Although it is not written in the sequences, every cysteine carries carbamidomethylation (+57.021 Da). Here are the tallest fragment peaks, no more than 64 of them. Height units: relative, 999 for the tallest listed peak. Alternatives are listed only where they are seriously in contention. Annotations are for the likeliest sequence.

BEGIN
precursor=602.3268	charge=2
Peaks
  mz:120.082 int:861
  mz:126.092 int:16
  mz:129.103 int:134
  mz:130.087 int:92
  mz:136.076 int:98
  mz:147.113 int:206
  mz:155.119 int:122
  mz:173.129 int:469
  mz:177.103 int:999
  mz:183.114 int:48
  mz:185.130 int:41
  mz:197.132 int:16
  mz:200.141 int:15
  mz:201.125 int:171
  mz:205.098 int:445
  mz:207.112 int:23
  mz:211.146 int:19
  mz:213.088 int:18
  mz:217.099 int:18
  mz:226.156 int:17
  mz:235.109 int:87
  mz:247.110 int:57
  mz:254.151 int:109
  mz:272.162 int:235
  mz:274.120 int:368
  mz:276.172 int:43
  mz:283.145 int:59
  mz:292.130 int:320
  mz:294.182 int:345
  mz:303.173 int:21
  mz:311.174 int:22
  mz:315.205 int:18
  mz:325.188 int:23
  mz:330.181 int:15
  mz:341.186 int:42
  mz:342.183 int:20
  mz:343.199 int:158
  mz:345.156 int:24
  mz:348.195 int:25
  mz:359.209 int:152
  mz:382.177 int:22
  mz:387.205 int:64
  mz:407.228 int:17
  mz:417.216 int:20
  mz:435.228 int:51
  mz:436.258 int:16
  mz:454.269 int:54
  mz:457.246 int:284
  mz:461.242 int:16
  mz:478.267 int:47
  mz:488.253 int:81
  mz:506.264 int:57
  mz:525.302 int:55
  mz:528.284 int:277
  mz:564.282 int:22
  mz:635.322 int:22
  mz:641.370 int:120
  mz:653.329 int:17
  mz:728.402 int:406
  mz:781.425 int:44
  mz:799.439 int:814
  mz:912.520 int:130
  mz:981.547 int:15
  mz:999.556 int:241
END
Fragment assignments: 147.113: y1 +K; 294.182: y2 +F; 457.246: y3 +Y; 528.284: y4 +A; 641.370: y5 +I; 728.402: y6 +S; 799.439: y7 +A; 912.520: y8 +I; 999.556: y9 +S; 205.098: b2 +GF; 292.130: b3 +S; 129.103: y1-H2O; 130.087: y1-NH3; 276.172: y2-H2O; 781.425: y7-H2O; 981.547: y9-H2O; 274.120: b3-H2O; 387.205: b4-H2O; 177.103: a2; 173.129: internal-SI-CO; 183.114: internal-SI-H2O; 185.130: internal-IA; 201.125: internal-SI; 207.112: internal-FS-CO; 217.099: internal-FS-H2O; 235.109: internal-FS; 254.151: internal-SIA-H2O; 272.162: internal-SIA; 330.181: internal-FSI-H2O; 343.199: internal-ASIA; 348.195: internal-FSI; 382.177: internal-AYF; 435.228: internal-SIAY; 120.082: imm F; 136.076: imm Y
Peptide: GFSIASIAYFK
Conf.: 0.99
Chemical formula: C59H86N12O15 | Calculated monoisotopic mass: 1202.6336 Da | Precursor mass error: +4.6 ppm | Share of listed intensity explained: 88%

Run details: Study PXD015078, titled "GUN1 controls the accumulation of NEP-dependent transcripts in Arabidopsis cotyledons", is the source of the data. Source organism: Arabidopsis thaliana. Experimental condition: strain: Col-0; genotype: wild type; material: seedlings (cotyledons); treatment: none (no lincomycin); time: 6 days after sowing; extract: soluble protein fraction. Protease for the digest: trypsin. Instrument = Q Exactive.